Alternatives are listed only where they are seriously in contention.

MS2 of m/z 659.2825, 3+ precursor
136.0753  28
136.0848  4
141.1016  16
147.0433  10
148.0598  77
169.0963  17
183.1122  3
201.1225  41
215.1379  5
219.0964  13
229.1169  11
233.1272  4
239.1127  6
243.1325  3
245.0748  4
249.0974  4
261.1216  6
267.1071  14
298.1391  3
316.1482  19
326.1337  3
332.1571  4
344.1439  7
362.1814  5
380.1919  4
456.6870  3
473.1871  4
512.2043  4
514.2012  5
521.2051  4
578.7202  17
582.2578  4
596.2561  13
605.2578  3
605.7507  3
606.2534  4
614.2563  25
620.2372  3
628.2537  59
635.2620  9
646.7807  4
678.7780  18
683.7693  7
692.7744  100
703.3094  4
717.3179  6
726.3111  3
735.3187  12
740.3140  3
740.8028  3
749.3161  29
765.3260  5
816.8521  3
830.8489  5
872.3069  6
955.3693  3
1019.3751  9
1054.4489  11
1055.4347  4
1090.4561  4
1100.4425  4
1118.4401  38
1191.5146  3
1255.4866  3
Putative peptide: DLDEM[+15.9949]HDFVHEIYPAE - 99%
Mods: oxidation on M5 | Precursor mass error: -2.5 ppm | Cleavages seen: 12 of 15 | Species: Nitrospira moscoviensis | Precursor neutral mass: 1974.826 Da | Residues the ladder does not order: D1-L2, M5-D7
Identified fragments: 136.0753 = imm Y | 141.1016 = internal PA-CO | 148.0598 = y1 | 169.0963 = internal PA | 201.1225 = a2 | 215.1379 = internal EI-CO | 219.0964 = y2 | 229.1169 = b2 | 233.1272 = internal YP-CO | 239.1127 = internal HE-CO | 243.1325 = internal EI | 245.0748 = internal DE | 249.0974 = internal HE-H2O | 261.1216 = internal YP | 267.1071 = internal HE | 298.1391 = y3-H2O | 316.1482 = y3 | 326.1337 = b3-H2O | 332.1571 = internal YPA | 344.1439 = b3 | 362.1814 = internal HEI-H2O | 380.1919 = internal HEI | 473.1871 = b4 | 628.2537 = b10^2+ | 683.7693 = b11-H2O^2+ | 692.7744 = b11^2+ | 740.3140 = b12-H2O^2+ | 749.3161 = b12^2+ | 816.8521 = y13^2+ | 830.8489 = b13^2+ | 872.3069 = b7 | 955.3693 = b8-CH4SO | 1019.3751 = b8 | 1054.4489 = b9-CH4SO | 1118.4401 = b9

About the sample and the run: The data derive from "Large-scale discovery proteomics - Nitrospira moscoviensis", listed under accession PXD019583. The specimen is from Nitrospira moscoviensis. Recorded for this sample: run type: fraction series; strain: M-1; genome: NZ_CP011801.1; material: cells; medium: NOB mineral salts medium with nitrite; setting: membrane bioreactor, steady state; extract: soluble protein fraction, high pH reversed-phase fractionated; fraction: high pH fraction 3. Protein digestion was performed with trypsin. The mass spectrometer was Q Exactive.